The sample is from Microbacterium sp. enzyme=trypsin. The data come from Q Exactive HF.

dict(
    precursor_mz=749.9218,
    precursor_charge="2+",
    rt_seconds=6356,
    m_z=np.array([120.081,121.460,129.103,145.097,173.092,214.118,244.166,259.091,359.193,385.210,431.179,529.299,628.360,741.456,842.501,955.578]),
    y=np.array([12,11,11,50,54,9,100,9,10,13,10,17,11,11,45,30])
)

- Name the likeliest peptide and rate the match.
  TAEELLTLVGLDPK (99%)

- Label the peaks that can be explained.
  244.166 = y(2), 173.092 = b(2), 145.097 = a(2), 842.501 = y(8), 955.578 = y(9), 529.299 = y(5), 385.210 = internal VGLD, 129.103 = y(1)-H2O, 741.456 = y(7), 431.179 = b(4), 359.193 = y(3), 259.091 = internal EE

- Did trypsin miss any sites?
  Count: 0.

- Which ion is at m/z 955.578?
  At m/z 955.578: y(9), corresponding to the last 9 residues (LTLVGLDPK), charge 1+.